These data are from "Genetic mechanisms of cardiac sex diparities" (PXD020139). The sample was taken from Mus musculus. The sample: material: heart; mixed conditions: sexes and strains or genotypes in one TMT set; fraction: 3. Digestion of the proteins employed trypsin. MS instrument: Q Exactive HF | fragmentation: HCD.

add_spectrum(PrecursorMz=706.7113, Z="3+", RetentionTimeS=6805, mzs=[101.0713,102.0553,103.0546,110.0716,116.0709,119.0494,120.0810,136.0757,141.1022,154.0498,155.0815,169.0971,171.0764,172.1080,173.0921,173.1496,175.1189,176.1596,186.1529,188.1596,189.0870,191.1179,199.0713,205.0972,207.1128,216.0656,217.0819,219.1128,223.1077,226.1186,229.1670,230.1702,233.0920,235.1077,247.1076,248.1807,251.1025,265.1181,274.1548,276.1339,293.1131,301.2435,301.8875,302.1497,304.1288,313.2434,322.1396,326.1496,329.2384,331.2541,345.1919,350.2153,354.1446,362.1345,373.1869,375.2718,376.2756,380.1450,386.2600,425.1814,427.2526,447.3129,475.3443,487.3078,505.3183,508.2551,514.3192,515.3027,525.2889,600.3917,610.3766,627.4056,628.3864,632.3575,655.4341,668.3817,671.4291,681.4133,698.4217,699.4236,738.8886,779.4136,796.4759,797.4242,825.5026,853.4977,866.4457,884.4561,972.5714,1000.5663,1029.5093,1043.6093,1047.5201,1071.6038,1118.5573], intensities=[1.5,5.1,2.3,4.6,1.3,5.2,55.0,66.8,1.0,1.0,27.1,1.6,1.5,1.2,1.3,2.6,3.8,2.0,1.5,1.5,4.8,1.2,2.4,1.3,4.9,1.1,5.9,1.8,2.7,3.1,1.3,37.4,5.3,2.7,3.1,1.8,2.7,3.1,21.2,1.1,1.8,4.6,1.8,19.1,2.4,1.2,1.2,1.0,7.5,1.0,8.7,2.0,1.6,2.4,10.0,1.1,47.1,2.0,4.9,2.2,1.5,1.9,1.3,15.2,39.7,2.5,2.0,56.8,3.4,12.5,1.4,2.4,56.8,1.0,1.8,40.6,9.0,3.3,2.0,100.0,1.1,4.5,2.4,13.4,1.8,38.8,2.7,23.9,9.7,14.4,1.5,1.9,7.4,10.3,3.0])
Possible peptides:
  [+229.1629]-VGEIAPGFAYSEYEK[+229.1629] [secure]
Modifications: a TMT 6/10/11-plex tag on the N-terminus and a TMT 6/10/11-plex tag on K15; Elemental formula: C93[13C]8H150N18[15N]2O29; Mass error: +1.6 ppm; Intensity explained: 89%; Protein: Titin (Ttn, A2ASS6); Species: Mus musculus; Residues the ladder does not order: none
Explained peaks: 376.2756 y1; 505.3183 y2; 668.3817 y3; 797.4242 y4; 884.4561 y5; 1047.5201 y6; 1118.5573 y7; 329.2384 b1; 386.2600 b2; 515.3027 b3; 628.3864 b4; 699.4236 b5; 796.4759 b6; 853.4977 b7; 1000.5663 b8; 1071.6038 b9; 779.4136 y4-H2O; 866.4457 y5-H2O; 1029.5093 y6-H2O; 610.3766 b4-H2O; 681.4133 b5-H2O; 301.2435 a1; 487.3078 a3; 600.3917 a4; 671.4291 a5; 825.5026 a7; 972.5714 a8; 1043.6093 a9; 141.1022 internal AP-CO; 155.0815 internal PG; 169.0971 internal AP; 189.0870 internal SE-CO; 191.1179 internal FA-CO; 199.0713 internal SE-H2O; 205.0972 internal GF; 207.1128 internal AY-CO; 217.0819 internal SE; 219.1128 internal FA; 223.1077 internal YS-CO; 226.1186 internal APG; 233.0920 internal YS-H2O; 235.1077 internal AY; 251.1025 internal YS; 265.1181 internal EY-CO; 276.1339 internal GFA; 293.1131 internal EY; 302.1497 internal PGF; 304.1288 internal AYS-H2O; 322.1396 internal AYS; 362.1345 internal YSE-H2O; 373.1869 internal APGF; 380.1450 internal YSE; 102.0553 immonium E; 120.0810 immonium F; 136.0757 immonium Y; 230.1702 cleaved tag